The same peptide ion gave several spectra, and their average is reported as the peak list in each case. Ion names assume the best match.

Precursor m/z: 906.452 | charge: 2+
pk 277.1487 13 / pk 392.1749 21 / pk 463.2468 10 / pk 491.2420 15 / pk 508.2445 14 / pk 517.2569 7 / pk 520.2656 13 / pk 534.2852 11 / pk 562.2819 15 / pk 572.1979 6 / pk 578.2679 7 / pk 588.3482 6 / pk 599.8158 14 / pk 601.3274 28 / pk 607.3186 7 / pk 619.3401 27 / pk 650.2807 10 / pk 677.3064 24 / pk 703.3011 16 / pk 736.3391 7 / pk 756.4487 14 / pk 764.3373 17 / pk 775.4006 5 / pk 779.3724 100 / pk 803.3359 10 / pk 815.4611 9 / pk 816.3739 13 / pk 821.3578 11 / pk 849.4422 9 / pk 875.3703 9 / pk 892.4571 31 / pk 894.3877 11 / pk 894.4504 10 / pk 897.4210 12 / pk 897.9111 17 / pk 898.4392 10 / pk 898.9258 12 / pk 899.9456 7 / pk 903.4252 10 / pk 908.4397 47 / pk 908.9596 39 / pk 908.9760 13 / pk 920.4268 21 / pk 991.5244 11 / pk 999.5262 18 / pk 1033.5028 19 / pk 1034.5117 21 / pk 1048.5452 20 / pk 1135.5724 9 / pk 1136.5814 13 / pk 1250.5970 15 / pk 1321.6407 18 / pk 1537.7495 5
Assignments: 779.3724 [y6]; 892.4571 [y7]; 677.3064 [b6]; 392.1749 [b3]; 1034.5117 [b10 M+1]; 920.4268 [b9]; 1048.5452 [y9]; 1033.5028 [b10]; 1321.6407 [y12]; 764.3373 [b7]; 1250.5970 [y11]; 491.2420 [b4]; 562.2819 [b5]; 1136.5814 [y10 M+1]; 277.1487 [b2]; 991.5244 [y8]; 534.2852 [a5]; 821.3578 [b8]; 803.3359 [b8-18]; 463.2468 [a4]; 1135.5724 [y10]; 736.3391 [a7]
Leading candidate: YLDVADSGVLPYGWTR
ID confidence: firm
Modifications: none | Chemical formula: C84H122N20O25

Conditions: Species of origin: Zea mays. Precursor fragmentation: CID.